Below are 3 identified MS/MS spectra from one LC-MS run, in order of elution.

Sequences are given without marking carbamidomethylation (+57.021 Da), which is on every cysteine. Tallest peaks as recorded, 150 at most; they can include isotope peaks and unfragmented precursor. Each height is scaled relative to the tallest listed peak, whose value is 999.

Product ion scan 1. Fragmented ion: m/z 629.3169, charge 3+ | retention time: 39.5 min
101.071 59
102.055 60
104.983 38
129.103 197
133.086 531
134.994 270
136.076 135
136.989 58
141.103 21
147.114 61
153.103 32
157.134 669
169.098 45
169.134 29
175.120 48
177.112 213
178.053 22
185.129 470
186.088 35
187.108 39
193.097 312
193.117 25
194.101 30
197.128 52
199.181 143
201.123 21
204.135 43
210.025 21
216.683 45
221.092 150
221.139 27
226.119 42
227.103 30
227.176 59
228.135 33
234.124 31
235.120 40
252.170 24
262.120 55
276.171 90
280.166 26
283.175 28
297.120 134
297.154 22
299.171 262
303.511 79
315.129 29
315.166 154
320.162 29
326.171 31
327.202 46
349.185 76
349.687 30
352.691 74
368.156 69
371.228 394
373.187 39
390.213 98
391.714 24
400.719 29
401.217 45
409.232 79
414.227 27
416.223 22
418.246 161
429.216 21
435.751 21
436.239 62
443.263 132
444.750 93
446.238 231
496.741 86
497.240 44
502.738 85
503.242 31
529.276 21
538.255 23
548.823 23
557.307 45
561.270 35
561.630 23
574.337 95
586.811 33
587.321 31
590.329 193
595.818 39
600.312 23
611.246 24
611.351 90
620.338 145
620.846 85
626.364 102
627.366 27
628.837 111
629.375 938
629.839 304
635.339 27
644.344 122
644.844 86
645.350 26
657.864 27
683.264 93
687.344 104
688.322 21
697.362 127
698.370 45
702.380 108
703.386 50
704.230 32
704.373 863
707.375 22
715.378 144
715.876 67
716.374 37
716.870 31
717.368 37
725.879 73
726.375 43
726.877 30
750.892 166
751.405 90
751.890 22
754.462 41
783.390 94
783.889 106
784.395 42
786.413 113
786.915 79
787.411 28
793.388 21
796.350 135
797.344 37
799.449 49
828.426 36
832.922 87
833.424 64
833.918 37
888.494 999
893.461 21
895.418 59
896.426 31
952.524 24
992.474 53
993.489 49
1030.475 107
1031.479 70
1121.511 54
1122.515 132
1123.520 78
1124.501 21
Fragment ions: {"129.10": "y1-H2O+", "136.08": "Imm-Y", "147.11": "y1+", "187.11": "y2-NH3+", "193.10": "a2+", "194.10": "a2+ M+1", "204.14": "y2+", "221.09": "b2+", "320.16": "b3+", "586.81": "y11-H2O++", "587.32": "y6-H2O+", "595.82": "y11++", "635.34": "y12-H2O++", "644.34": "y12++", "644.84": "y12++ M+1", "645.35": "y12++ M+2", "702.38": "y7+", "703.39": "y7+ M+1", "717.37": "y13-NH3++", "725.88": "y13++", "726.38": "y13++ M+1", "726.88": "y13++ M+2", "783.39": "y14++", "783.89": "y14++ M+1", "784.40": "y14++ M+2", "832.92": "y15++", "833.42": "y15++ M+1", "833.92": "y15++ M+2", "952.52": "y9+"}
Matches:
* GYVDYPHTHLPSNSLGK isolated at M+1	very likely
Calculated mass: 1883.9166 Da; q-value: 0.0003; Order not shown by the fragments: G1-Y2, H7-T8, H9-L10, P11-L15

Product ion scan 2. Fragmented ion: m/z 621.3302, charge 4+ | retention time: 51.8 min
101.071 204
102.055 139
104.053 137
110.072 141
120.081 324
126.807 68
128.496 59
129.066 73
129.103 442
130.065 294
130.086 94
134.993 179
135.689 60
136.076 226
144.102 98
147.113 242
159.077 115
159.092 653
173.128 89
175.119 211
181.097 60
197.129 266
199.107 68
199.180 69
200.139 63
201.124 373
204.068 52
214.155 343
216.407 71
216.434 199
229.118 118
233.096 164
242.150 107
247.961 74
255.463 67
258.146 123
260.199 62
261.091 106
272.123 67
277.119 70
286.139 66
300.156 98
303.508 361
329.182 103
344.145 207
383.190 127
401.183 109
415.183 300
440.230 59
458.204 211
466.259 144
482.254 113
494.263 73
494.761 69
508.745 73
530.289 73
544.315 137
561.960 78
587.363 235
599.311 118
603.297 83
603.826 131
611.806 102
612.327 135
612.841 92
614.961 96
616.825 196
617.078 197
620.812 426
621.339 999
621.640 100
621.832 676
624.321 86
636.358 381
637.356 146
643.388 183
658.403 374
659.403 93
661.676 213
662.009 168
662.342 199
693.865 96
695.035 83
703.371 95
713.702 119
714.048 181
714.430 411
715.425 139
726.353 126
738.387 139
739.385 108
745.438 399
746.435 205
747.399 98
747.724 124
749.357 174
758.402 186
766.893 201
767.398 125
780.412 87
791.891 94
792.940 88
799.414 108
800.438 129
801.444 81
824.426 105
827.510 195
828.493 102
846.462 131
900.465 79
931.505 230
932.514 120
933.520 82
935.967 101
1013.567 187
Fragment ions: {"101.07": "a1+", "110.07": "Imm-H", "120.08": "Imm-F", "129.10": "y1-H2O+", "130.09": "y1-NH3+", "147.11": "y1+", "159.09": "Imm-W", "200.14": "y3-NH3++", "214.16": "a2+", "242.15": "b2+", "258.15": "int. TGV", "300.16": "int. LAD", "383.19": "b4-NH3+", "466.26": "y8++", "482.25": "b5-NH3+", "530.29": "y9++", "561.96": "y15+++", "587.36": "y5+", "603.83": "b12-H2O++", "616.83": "parent-NH3++++", "617.08": "parent-NH3++++ M+1", "658.40": "y6+", "659.40": "y6+ M+1", "661.68": "y18+++", "662.01": "y18+++ M+1", "662.34": "y18+++ M+2", "703.37": "b14-NH3++", "713.70": "y20+++", "738.39": "y13++", "745.44": "y7+", "746.44": "y7+ M+1", "747.40": "y21+++", "766.89": "b15-H2O++", "767.40": "b15-H2O++ M+1", "780.41": "b8-H2O+", "931.51": "y8+", "932.51": "y8+ M+1", "933.52": "y8+ M+2"}
Matches:
* QLTGVLADAHFAPTQWSAGNLRK isolated at M+1	very likely
Calculated mass: 2480.2924 Da; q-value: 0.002; Order not shown by the fragments: Q1-L2, G4-V5, L6-D8, A9-H10, F11-T14, G19-R22

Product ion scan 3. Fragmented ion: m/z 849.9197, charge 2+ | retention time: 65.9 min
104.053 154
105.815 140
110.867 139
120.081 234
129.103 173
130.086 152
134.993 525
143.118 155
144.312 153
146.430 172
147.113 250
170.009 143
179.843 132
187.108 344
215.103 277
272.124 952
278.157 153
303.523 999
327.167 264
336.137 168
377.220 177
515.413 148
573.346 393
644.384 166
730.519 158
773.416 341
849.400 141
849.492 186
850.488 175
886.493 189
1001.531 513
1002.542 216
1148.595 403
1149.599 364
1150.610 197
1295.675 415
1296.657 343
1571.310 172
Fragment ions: {"104.05": "Imm-M", "120.08": "Imm-F", "129.10": "y1-H2O+", "130.09": "y1-NH3+", "147.11": "y1+", "187.11": "a2+", "215.10": "b2+", "272.12": "b3+", "278.16": "y2+", "336.14": "int. GMF", "377.22": "y3+", "573.35": "y5+", "644.38": "y6+", "773.42": "y7+", "886.49": "y8+", "1001.53": "y9+", "1002.54": "y9+ M+1", "1148.60": "y10+", "1149.60": "y10+ M+1", "1150.61": "y10+ M+2", "1295.68": "y11+"}
Matches:
* DVGMFFDLEAPVVMK isolated at M+1	near certain
Calculated mass: 1696.8205 Da; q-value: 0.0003; Order not shown by the fragments: D1-V2, P11-V12

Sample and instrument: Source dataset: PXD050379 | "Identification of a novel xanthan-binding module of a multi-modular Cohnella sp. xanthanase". Derived from Cohnella sp. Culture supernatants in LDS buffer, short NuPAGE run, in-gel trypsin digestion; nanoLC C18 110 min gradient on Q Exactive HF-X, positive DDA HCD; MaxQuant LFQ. The sample: strain: 56 VKM B-36720; genome: JAZDQE000000000; material: culture supernatant (secretome); extract: in-gel tryptic digest. Digested with trypsin. Fragmentation = HCD.